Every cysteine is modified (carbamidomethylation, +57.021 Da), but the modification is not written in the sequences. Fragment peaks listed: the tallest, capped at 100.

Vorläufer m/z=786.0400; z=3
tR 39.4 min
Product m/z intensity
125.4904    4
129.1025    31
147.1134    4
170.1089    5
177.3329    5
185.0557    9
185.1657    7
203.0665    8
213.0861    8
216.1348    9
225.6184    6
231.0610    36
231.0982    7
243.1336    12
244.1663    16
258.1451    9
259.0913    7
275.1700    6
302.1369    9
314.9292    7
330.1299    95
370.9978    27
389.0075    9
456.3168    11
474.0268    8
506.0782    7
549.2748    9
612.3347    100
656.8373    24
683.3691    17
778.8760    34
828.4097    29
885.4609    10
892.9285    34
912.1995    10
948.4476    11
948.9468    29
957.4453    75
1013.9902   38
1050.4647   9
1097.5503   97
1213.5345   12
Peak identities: y6+ at 612.3347, y11+ at 1097.5503, b3+ at 330.1299, y18++ at 957.4453, y19++ at 1013.9902, b2+ at 231.0610, y15++ at 778.8760, y17++ at 892.9285, y1-H2O+ at 129.1025, y18-NH3++ at 948.9468, y16++ at 828.4097, y13++ at 656.8373, y7+ at 683.3691, y2+ at 244.1663, int(IE) at 243.1336, y18-H2O++ at 948.4476, y9+ at 885.4609, y5++ at 258.1451, int(SK) at 216.1348, y11++ at 549.2748, a3+ at 302.1369, a2+ at 203.0665, int(PD) at 213.0861, int(EE-CO) at 231.0982, int(EE) at 259.0913, y1+ at 147.1134
Matches:
1. DDVIEEVEDSKPDTTAPPSSPK, probability 99%
Elemental formula: C99H158N24O42
Explained intensity: 84%
Protein: Calnexin (CANX, P27824)
Taxon: Homo sapiens
Measured neutral mass: 2355.098 Da

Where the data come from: The sample was obtained from Homo sapiens. Note that fragmentation was by HCD.